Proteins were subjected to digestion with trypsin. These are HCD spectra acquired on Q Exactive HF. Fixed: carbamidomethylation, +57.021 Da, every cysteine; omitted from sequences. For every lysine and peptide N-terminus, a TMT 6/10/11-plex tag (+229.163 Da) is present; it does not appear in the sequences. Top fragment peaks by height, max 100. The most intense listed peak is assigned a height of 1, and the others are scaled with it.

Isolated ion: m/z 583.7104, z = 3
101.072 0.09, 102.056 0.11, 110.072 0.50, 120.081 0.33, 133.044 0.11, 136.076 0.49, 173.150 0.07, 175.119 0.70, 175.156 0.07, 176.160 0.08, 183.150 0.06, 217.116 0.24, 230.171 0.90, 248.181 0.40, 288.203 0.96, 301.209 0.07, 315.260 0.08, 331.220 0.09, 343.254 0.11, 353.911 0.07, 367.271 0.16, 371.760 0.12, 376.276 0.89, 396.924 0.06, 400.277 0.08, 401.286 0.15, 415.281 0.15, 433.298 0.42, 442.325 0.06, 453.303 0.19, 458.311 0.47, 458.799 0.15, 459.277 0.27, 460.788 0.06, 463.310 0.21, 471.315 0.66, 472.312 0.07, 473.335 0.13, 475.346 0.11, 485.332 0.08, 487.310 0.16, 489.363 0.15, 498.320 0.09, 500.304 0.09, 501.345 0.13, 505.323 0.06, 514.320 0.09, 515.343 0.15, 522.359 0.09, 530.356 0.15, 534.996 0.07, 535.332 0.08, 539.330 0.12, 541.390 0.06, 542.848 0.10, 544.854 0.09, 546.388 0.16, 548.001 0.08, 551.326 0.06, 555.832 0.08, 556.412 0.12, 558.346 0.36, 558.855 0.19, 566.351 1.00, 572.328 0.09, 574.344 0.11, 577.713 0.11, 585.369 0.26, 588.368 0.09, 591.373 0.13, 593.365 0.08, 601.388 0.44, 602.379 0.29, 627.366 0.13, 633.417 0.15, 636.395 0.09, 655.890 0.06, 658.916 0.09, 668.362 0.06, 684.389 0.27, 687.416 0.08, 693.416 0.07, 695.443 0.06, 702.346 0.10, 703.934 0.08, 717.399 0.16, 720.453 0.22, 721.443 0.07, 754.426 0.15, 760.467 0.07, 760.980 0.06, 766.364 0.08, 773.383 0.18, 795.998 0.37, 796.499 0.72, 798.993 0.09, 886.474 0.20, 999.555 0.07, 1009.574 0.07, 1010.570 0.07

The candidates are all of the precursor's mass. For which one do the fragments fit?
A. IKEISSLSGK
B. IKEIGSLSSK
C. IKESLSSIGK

C; IKESLSSIGK. The b and y ions that match come to 12 for A, 7 for B and 15 for C.

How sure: 99%
Matched peaks:
imm E	102.056
cleaved tag	230.171
a1	315.260
b1	343.254
y1	376.276
b3^2	415.281
y2	433.298
b4^2	458.799
y7^2	460.788
b5^2	515.343
y3	546.388
b6^2	558.855
p-H2O^3	577.713
b7-H2O^2	593.365
b7^2	602.379
y4	633.417
b8^2	658.916
b9^2	687.416
y9^2	703.934
y5	720.453